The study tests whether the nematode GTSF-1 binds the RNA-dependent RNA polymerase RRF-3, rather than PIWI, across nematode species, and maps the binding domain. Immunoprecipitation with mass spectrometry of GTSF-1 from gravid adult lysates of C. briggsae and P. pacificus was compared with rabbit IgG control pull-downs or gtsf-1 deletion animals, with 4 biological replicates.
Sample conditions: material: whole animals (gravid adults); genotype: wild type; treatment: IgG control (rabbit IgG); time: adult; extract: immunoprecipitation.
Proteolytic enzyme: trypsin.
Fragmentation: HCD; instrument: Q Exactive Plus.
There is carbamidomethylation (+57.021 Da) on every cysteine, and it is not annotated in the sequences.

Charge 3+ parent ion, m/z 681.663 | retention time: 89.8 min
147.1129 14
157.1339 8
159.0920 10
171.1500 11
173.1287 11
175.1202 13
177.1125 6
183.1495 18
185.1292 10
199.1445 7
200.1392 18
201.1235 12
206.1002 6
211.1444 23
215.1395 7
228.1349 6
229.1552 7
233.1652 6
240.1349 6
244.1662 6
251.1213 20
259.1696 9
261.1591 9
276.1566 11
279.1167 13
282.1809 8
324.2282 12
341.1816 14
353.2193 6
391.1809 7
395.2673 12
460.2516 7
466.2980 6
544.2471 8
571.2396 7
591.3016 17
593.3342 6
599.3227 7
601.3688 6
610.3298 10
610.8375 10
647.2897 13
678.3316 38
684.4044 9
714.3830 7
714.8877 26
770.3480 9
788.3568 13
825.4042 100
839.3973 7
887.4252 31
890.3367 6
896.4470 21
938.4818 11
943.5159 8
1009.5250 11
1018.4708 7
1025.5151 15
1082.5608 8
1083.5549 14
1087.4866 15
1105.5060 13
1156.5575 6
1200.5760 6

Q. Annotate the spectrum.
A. y1 +K 147.1129, y2 +E 276.1566, y3 +D 391.1809, y5 +SL 591.3016, y6 +S 678.3316, y7 +F 825.4042, y8 +L 938.4818, y9 +S 1025.5151, y10 +M 1156.5575, b7 788.3568, b8 +V 887.4252, b9 +M 1018.4708, b10 +S 1105.5060, b14++ 770.3480, b10-H2O 1087.4866, b10-H2O++ 544.2471, b11-H2O 1200.5760, internal VV-CO 171.1500, internal SL-CO 173.1287, internal VV 199.1445, internal SL 201.1235, internal LF-CO 233.1652, internal LF 261.1591

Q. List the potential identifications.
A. TTFDHSVVMSLFSSLDEK
Conf.: confident

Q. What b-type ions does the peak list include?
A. b7, b8, b9, b10 and b14.

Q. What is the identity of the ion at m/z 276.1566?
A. The ion y2 accounts for m/z 276.1566: the last 2 residues (EK), charge 1+.

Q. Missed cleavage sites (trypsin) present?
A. There are none.

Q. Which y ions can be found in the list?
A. y1, y2, y3, y5, y6, y7, y8, y9 and y10.